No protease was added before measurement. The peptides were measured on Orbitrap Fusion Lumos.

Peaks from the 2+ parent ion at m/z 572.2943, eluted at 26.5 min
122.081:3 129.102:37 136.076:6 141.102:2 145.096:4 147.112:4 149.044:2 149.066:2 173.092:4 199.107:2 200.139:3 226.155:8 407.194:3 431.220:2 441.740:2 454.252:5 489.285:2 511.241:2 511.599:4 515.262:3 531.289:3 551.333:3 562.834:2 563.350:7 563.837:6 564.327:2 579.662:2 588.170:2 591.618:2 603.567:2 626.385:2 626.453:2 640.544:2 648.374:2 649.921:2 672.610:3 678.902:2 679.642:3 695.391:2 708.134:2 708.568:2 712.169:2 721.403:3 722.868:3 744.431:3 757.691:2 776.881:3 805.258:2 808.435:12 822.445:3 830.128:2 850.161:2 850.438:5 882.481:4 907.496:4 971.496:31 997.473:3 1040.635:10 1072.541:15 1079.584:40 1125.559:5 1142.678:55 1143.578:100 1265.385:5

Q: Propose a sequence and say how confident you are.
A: ATYSGRTIM[+15.9949]K (secure)

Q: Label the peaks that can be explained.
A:
1143.578 precursor
129.102 y1-H2O
971.496 y8
1072.541 y9
808.435 y7
136.076 imm. Y
850.438 b8
907.496 y8-CH4SO
173.092 b2
145.096 a2
147.112 y1
721.403 y6
997.473 b9
822.445 a8
744.431 y7-CH4SO

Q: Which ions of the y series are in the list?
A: y1, y6, y7, y8 and y9.